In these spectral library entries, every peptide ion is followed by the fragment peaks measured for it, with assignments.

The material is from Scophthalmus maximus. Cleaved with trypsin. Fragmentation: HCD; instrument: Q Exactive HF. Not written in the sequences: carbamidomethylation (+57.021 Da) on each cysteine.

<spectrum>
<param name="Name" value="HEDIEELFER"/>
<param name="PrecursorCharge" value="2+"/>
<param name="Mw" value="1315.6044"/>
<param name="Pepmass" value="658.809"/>
<moz>110.07 116.73 120.08 129.10 131.06 136.08 138.07 143.12 147.11 159.09 170.06 175.12 199.14 199.18 200.14 201.12 214.10 221.10 228.13 239.11 249.10 267.11 284.10 301.13 312.16 364.12 369.19 382.14 397.19 414.21 451.23 467.23 478.26 482.27 495.22 503.25 544.32 564.32 624.26 640.80 649.80 650.84 663.34 693.35 753.30 774.37 791.40 822.40 838.40 866.39 875.42 904.48 935.48 988.50 1005.50 1017.57 1033.49 1050.51 1088.60 1131.61 1142.55 1161.54 1179.55 1189.55</moz>
<intensity>999 39 67 30 27 44 54 30 31 174 35 173 47 26 31 32 38 42 24 222 124 482 105 185 23 61 25 138 35 95 24 45 34 38 68 50 24 93 46 98 122 51 210 123 49 51 352 201 25 44 87 278 206 33 88 200 32 796 26 89 44 45 622 27</intensity>
<ann>"imm. H" "" "imm. F" "" "" "" "" "" "" "" "" "y(1)" "" "" "" "" "" "" "" "a(2)" "b(2)-H2O" "b(2)" "" "" "" "b(3)-H2O" "" "b(3)" "" "" "y(3)" "a(4)" "" "" "b(4)" "" "" "y(4)" "" "" "prec-H2O 2+" "" "" "y(5)" "" "" "" "y(6)" "a(7)" "b(7)" "" "" "y(7)" "" "" "" "y(8)-NH3" "y(8)" "" "" "" "y(9)-H2O" "y(9)" ""</ann>
</spectrum>
Estimated confidence: 99%

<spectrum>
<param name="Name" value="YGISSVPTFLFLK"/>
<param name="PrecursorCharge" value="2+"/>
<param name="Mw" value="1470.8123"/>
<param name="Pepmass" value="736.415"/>
<moz>110.07 120.08 129.10 130.09 136.08 143.12 147.11 159.09 171.11 172.07 173.13 175.12 183.11 183.15 197.13 199.18 201.12 211.14 215.14 221.09 225.97 227.18 233.17 242.15 243.13 258.15 260.20 261.16 270.15 286.14 314.17 334.18 346.18 389.19 403.20 407.27 421.21 423.26 449.24 476.22 477.23 494.30 520.36 544.28 561.31 579.32 589.30 590.32 606.33 698.36 718.41 719.41 727.39 756.42 865.52 875.45 959.48 964.59 1051.62 1064.53 1138.66 1177.64 1308.78 1309.77</moz>
<intensity>115 367 124 46 475 118 152 71 79 45 48 97 45 47 47 53 133 51 95 237 53 58 61 48 63 80 155 90 44 56 151 71 60 46 63 110 57 82 53 72 112 44 62 45 64 48 64 55 110 47 179 93 60 43 999 62 62 168 247 43 477 44 59 84</intensity>
<ann>"" "imm. F" "y(1)-H2O" "y(1)-NH3" "imm. Y" "internal GI-CO" "y(1)" "" "internal GI" "" "internal IS-CO" "" "internal IS-H2O" "" "internal VP" "" "internal IS" "" "" "b(2)" "" "" "internal FL-CO" "" "" "internal GIS" "y(2)" "internal FL" "" "" "" "b(3)" "internal PTF" "" "b(4)-H2O" "y(3)" "b(4)" "" "" "" "" "" "y(4)" "" "y(10)-NH3 2+" "" "b(6)-H2O" "" "" "" "" "" "" "" "y(7)" "" "" "y(8)" "y(9)" "" "y(10)" "" "y(12)" ""</ann>
</spectrum>
Estimated confidence: 99%

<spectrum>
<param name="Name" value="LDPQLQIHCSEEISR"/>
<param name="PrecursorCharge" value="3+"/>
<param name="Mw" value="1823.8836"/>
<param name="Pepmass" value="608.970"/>
<moz>110.07 115.09 120.08 129.10 136.08 147.11 157.13 175.12 183.11 198.12 200.14 201.12 204.13 226.12 228.13 229.12 242.15 268.17 317.22 339.20 359.21 375.24 467.26 486.24 504.28 509.23 526.93 527.26 532.93 556.78 565.77 580.35 600.36 620.79 621.29 629.79 630.30 633.32 686.34 697.36 717.41 720.35 741.36 741.86 750.37 790.39 798.89 835.40 836.41 856.41 856.92 860.42 861.42 880.38 885.47 971.47 972.46 988.49 989.48 1017.44 1088.62 1112.55 1130.53 1258.59</moz>
<intensity>103 50 46 204 44 61 35 62 133 44 185 174 55 209 58 160 46 35 42 59 50 39 56 41 52 97 39 210 999 40 65 52 59 36 69 48 36 43 314 50 36 92 48 164 133 35 522 42 47 53 44 62 134 165 36 38 69 69 146 166 51 65 62 37</intensity>
<ann>"imm. H" "" "" "" "" "" "" "y(1)" "" "internal PQ-CO" "" "a(2)" "" "internal PQ" "" "b(2)" "internal QL" "" "" "internal PQL" "" "y(3)" "internal PQLQ" "" "y(4)" "y(8) 2+" "" "" "y(13) 3+" "" "y(9) 2+" "internal PQLQI" "" "y(10)-H2O 2+" "y(10)-NH3 2+" "y(10) 2+" "" "y(5)" "y(11) 2+" "" "" "y(6)" "y(12)-H2O 2+" "y(12)-NH3 2+" "y(12) 2+" "y(13)-NH3 2+" "y(13) 2+" "" "" "y(14) 2+" "" "" "" "y(7)" "" "" "" "" "" "y(8)" "" "" "y(9)" "y(10)"</ann>
</spectrum>
Estimated confidence: 99%